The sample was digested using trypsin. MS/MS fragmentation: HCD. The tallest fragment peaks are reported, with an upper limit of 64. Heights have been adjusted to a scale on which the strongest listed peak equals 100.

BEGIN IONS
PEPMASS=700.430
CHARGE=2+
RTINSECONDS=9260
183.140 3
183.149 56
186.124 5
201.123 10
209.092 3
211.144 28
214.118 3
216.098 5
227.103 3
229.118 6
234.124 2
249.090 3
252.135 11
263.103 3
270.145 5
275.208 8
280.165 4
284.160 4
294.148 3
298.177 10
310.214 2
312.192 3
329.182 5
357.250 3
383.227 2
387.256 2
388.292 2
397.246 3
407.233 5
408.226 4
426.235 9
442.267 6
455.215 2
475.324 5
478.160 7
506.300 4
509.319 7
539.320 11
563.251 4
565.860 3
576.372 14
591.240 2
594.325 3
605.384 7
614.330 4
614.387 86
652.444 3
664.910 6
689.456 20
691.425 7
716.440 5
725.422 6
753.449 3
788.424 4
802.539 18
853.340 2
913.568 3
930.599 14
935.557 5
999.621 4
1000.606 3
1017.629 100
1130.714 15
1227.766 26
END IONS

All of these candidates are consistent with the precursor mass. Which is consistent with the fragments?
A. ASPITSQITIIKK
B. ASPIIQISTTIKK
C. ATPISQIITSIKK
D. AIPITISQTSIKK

(C)
Ion types: b and y; matched: 4 for A, 3 for B, 16 for C and 5 for D.

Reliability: 0.99
Assigned peaks:
ion	m/z
PI-CO internal	183.15
IS internal	201.12
PI internal	211.14
SQ internal	216.10
b3-H2O	252.14
b3	270.15
y2	275.21
PIS-H2O internal	280.17
PIS internal	298.18
TPI internal	312.19
ISQ internal	329.18
b4	383.23
y3	388.29
PISQ internal	426.24
ISQI internal	442.27
y4	475.32
y9^2+	509.32
PISQI internal	539.32
y10^2+	565.86
y5	576.37
y11-H2O^2+	605.38
y11^2+	614.39
y12^2+	664.91
y6	689.46
precursor-H2O^2+	691.43
y7	802.54
y8-NH3	913.57
y8	930.60
y9-H2O	999.62
y9-NH3	1000.61
y9	1017.63
y10	1130.71
y11	1227.77